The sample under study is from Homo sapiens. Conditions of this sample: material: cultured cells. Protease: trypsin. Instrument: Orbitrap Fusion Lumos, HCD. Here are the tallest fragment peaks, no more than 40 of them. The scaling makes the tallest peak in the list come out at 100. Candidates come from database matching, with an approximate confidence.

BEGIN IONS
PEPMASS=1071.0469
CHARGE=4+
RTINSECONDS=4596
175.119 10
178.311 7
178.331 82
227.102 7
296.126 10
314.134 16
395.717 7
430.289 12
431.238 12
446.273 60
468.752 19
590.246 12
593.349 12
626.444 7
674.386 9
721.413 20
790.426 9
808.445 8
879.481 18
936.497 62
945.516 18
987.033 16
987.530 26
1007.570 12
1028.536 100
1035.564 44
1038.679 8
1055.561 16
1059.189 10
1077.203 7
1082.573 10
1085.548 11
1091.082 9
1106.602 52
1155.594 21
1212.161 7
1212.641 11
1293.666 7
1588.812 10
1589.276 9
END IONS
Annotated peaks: {"175.12": "y1 +R", "446.27": "y4 +GIT", "674.39": "y6 +LN(deam)", "1028.54": "y9 +PQE", "987.03": "y17++", "1055.56": "y18++ +H", "1091.08": "y19++ +A", "1155.59": "y20++ +E", "1212.16": "y21++ +I", "1293.67": "y22++ +Y", "1059.19": "y27+++", "430.29": "b2 +(tmt)-SL", "593.35": "b3 +Y", "721.41": "b4 +Q", "808.45": "b5 +S", "879.48": "b6 +A", "936.50": "b7 +G", "1035.56": "b8 +V", "1106.60": "b9 +A", "1082.57": "y19-NH3++", "790.43": "b5-H2O", "1007.57": "a8", "227.10": "PE internal", "296.13": "PES-H2O internal", "314.13": "PES internal", "590.25": "PESFE internal", "987.53": "y17++ iso1"}
Suggested sequence: (tmt)-SLYQSAGVAPESFEYIEAHGTGTK(tmt)VGDPQELN(deam)GITR
Confidence in the match: 98%
Formula: C183[13C]8H296N46[15N]2O63
Precursor error: -1.4 ppm
Backbone bonds with an ion: 18 of 35
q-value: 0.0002
Protein: Fatty acid synthase (FASN, P49327)
Organism: Homo sapiens